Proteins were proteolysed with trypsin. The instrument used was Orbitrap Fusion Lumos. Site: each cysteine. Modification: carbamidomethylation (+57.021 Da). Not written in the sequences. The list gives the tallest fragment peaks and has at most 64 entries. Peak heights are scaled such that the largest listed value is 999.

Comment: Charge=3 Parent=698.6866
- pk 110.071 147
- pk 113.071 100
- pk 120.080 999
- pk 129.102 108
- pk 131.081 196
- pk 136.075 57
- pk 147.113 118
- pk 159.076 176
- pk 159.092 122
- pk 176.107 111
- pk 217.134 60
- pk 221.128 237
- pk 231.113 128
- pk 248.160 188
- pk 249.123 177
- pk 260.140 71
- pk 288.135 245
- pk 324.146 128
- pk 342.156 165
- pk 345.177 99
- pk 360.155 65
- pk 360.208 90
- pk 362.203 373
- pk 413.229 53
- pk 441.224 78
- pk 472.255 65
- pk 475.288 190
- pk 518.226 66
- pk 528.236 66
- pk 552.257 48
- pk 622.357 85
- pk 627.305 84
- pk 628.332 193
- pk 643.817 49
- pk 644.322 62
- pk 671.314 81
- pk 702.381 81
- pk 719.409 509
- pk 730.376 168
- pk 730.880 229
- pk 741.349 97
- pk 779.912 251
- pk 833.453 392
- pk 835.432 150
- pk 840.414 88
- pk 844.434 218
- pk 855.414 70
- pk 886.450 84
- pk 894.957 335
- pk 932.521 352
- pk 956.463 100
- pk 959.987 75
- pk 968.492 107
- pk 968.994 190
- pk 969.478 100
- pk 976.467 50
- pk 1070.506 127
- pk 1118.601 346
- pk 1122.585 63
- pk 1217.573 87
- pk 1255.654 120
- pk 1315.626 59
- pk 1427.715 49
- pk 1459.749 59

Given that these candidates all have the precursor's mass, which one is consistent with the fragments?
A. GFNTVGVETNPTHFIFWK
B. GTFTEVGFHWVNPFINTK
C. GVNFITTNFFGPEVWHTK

Choose B, GTFTEVGFHWVNPFINTK. The counts of b and y ions that match are 2 for A, 19 for B and 3 for C.

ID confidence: very high
Peaks accounted for:
m/z 120.08: Imm-F
m/z 719.41: y6+
m/z 833.45: y7+
m/z 362.20: y3+
m/z 932.52: y8+
m/z 1118.60: y9+
m/z 894.96: y15++
m/z 779.91: y13++
m/z 288.14: b3-H2O+
m/z 221.13: internal TF-CO
m/z 730.88: y12++ isotope
m/z 844.43: y14++
m/z 131.08: a2+
m/z 628.33: y10++
m/z 968.99: y16++ isotope
m/z 475.29: y4+
m/z 248.16: y2+
m/z 249.12: internal TF
m/z 159.08: b2+
m/z 730.38: y12++
m/z 342.16: internal GFH
m/z 835.43: y14-H2O++
m/z 110.07: Imm-H
m/z 324.15: internal HW
m/z 231.11: internal TF-H2O
m/z 159.09: Imm-W
m/z 1255.65: y10+
m/z 147.11: y1+
m/z 129.10: y1-H2O+
m/z 968.49: y16++
m/z 345.18: y3-NH3+
m/z 360.21: y6++
m/z 622.36: y5+
m/z 886.45: y15-NH3++
m/z 702.38: y6-NH3+
m/z 441.22: internal VGFH
m/z 959.99: y16-NH3++
m/z 518.23: b5-H2O+
m/z 528.24: internal GFHW
m/z 472.26: internal NPFI
m/z 1459.75: y12+